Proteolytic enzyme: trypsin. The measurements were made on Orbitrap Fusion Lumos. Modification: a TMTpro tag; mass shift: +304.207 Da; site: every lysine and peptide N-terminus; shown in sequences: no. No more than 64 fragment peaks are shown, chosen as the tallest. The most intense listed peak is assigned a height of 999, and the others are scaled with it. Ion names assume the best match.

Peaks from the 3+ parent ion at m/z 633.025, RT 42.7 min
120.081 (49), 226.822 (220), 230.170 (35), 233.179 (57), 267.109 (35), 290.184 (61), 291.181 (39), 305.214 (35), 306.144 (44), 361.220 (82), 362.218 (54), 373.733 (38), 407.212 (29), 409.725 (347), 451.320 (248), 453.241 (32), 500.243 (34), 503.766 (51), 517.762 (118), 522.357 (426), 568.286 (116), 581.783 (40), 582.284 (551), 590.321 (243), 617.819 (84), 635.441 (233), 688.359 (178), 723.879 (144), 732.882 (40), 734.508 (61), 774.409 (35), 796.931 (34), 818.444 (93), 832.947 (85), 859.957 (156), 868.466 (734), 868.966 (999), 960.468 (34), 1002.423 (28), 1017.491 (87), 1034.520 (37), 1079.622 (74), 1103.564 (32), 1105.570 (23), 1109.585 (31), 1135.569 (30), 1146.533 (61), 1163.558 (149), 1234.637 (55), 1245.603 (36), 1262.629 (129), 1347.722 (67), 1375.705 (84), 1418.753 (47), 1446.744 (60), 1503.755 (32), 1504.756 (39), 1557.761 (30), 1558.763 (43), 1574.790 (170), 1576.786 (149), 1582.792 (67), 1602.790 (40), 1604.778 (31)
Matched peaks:
tag ion: 305.214
b5^2+: 409.725
y1: 451.320
b6^2+: 453.241
b7^2+: 517.762
y2: 522.357
b8^2+: 582.284
y3: 635.441
b10^2+: 688.359
b11^2+: 723.879
y4: 734.508
b5: 818.444
b7-NH3: 1017.491
b7: 1034.520
y7: 1079.622
a8: 1135.569
b8-NH3: 1146.533
b8: 1163.558
a9: 1234.637
b9-NH3: 1245.603
b9: 1262.629
a10: 1347.722
b10: 1375.705
a11: 1418.753
b11: 1446.744
Leading candidate: GRGQDSEEVIAK [99%]
Formula: C68[13C]14H139N19[15N]4O27; Calculated monoisotopic mass: 1896.0562 Da; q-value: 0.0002; Precursor neutral mass: 1896.053 Da